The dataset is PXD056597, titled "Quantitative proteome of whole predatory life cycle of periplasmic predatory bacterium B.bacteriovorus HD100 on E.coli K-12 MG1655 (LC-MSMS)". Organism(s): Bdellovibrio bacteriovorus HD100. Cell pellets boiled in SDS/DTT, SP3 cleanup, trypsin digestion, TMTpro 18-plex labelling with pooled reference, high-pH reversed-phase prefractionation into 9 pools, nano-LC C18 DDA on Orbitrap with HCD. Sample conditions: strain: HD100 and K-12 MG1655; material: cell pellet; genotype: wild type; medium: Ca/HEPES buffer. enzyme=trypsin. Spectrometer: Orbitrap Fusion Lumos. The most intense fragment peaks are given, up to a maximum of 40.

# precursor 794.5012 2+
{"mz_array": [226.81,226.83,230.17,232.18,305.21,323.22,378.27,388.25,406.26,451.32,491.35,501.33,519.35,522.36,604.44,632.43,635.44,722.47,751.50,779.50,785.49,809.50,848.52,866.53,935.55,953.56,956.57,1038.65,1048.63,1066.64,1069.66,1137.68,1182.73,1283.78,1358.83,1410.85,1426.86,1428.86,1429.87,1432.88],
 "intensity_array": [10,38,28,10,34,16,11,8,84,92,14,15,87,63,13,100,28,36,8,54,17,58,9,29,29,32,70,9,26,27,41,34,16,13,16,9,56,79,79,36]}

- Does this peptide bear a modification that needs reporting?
  Affirmative: a TMTpro tag on the N-terminus and a TMTpro tag on K9.

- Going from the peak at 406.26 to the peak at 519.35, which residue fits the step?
  Gap: 113.09 | Match: leucine or isoleucine (L/I) | Residue mass: 113.08

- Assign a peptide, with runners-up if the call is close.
  1. [TMTpro]-TIIFSSLAK[TMTpro] - very high

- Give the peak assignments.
  451.32 -> y1 | 522.36 -> y2 | 635.44 -> y3 | 722.47 -> y4 | 809.50 -> y5 | 956.57 -> y6 | 1069.66 -> y7 | 1182.73 -> y8 | 406.26 -> b1 | 519.35 -> b2 | 632.43 -> b3 | 779.50 -> b4 | 866.53 -> b5 | 953.56 -> b6 | 1066.64 -> b7 | 1137.68 -> b8 | 501.33 -> b2-18 | 848.52 -> b5-18 | 935.55 -> b6-18 | 1048.63 -> b7-18 | 378.27 -> a1 | 491.35 -> a2 | 604.44 -> a3 | 751.50 -> a4 | 1038.65 -> a7 | 785.49 -> p-18(2+) | 305.21 -> cleaved tag